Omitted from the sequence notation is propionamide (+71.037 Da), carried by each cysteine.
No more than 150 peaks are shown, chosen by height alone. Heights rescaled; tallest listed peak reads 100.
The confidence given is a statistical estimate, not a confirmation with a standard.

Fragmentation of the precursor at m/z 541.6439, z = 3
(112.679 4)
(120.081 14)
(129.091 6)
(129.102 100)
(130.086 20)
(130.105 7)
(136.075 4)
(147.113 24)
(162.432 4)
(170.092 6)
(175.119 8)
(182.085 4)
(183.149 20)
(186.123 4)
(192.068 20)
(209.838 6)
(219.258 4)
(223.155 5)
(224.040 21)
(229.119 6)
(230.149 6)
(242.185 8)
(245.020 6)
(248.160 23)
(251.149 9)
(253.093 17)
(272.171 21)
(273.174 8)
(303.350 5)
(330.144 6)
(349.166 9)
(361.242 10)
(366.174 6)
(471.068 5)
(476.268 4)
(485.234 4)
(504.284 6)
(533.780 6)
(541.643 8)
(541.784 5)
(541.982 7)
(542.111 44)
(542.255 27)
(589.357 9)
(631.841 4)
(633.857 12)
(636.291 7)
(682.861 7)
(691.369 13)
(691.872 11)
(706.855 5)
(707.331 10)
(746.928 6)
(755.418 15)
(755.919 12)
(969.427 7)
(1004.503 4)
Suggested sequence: IKDHLQNGKLDLTK, probability 0.99
Modified residues: none
Elemental formula: C71H123N21O22
Mass error: -3.3 ppm
Share of listed intensity explained: 47%
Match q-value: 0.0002
Protein's organism: Mus musculus
Identified fragments:
y1-H2O: 129.102
y1-NH3: 130.086
y1-H2O isotope: 130.105
y1: 147.113
y2-H2O: 230.149
b2: 242.185
y2: 248.160
y3: 361.242
int(DHL): 366.174
y4: 476.268
precursor 3+: 541.643
precursor 3+ isotope: 541.982
y5: 589.357
b11 2+: 631.841
y11 2+: 633.857
y12-NH3 2+: 682.861
y12 2+: 691.369
y12 2+ isotope: 691.872
y13 2+: 755.418
y13 2+ isotope: 755.919

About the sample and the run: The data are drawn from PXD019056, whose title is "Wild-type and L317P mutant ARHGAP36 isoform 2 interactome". Species of origin: Mus musculus. Experimental condition: strain: NIH-3T3; material: fibroblast cells; treatment: retroviral transduction of ARHGAP36-LAP; time: 24 hours after transduction; medium: DMEM with 10% calf serum; extract: LAP tandem affinity purification (anti-GFP and S-protein beads), on-bead digest. Protein cleavage by trypsin.